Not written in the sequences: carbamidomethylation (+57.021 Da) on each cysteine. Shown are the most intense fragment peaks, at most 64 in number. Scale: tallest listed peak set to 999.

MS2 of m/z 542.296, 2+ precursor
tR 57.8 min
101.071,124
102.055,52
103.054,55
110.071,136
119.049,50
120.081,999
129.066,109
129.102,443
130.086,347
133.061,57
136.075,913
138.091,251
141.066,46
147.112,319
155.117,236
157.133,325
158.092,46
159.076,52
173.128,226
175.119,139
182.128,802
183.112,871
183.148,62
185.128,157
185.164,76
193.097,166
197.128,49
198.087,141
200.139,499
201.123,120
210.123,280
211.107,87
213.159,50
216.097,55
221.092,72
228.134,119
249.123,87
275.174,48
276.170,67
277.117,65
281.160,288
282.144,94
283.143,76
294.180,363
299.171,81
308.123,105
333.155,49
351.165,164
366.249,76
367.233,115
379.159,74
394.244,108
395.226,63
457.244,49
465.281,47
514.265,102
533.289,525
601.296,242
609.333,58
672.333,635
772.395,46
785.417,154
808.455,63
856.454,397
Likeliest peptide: QVAIASGYFK
How sure: confident, 99%
Modifications: none; Intensity explained: 68%; Backbone bonds with an ion: 8 of 9; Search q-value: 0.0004; Source protein: Bm5009 (bma-slc-25a10, A0A0K0JH57); Observed mass: 1082.577 Da; Residues the ladder does not order: Q1-V2
Peaks accounted for:
mz,ion
147.112,y1
294.180,y2
457.244,y3
514.265,y4
601.296,y5
672.333,y6
785.417,y7
856.454,y8
228.134,b2
299.171,b3
129.102,y1-H2O
130.086,y1-NH3
276.170,y2-H2O
210.123,b2-H2O
211.107,b2-NH3
281.160,b3-H2O
282.144,b3-NH3
394.244,b4-H2O
395.226,b4-NH3
465.281,b5-H2O
609.333,b7-H2O
772.395,b8-H2O
101.071,a1
200.139,a2
533.289,prec-H2O²⁺
141.066,AS-H2O internal
157.133,AI-CO internal
159.076,AS internal
185.128,AI internal
193.097,GY-CO internal
198.087,ASG-H2O internal
216.097,ASG internal
221.092,GY internal
308.123,SGY internal
379.159,ASGY internal
120.081,imm(F)
136.075,imm(Y)

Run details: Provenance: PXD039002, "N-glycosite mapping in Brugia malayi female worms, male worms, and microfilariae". Sampled organism(s): Brugia malayi. The sample: material: microfilariae; time: microfilariae; treatment: PNGase F deglycosylation in 18O water; extract: total tryptic peptides (no enrichment). Digest: trypsin. How were the spectra acquired? On Q Exactive, using HCD.